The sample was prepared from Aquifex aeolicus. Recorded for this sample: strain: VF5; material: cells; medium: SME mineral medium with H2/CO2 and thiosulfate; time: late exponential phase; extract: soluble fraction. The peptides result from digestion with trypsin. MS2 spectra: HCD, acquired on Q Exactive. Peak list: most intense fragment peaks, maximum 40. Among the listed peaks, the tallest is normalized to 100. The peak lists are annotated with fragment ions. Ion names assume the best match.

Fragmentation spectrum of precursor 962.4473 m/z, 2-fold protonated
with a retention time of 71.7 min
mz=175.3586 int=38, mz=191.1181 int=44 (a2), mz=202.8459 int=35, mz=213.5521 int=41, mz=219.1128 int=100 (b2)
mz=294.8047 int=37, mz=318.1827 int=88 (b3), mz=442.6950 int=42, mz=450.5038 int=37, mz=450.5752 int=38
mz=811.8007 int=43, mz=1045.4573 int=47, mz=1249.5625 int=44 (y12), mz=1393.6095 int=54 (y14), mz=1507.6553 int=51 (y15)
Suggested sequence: AFVVNSGNANC[+57.0215]GTGEEGIK (0.90)
Chemical formula: C79H126N24O30S
Precursor mass error: +0.4 ppm
Explained intensity: 52%
Backbone bonds with an ion: 5 of 18
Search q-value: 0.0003
From protein: Arginine biosynthesis bifunctional protein ArgJ (argJ, O67100)
Observed mass: 1922.880 Da
Order not shown by the fragments: A1-F2, S6-G7, N8-K19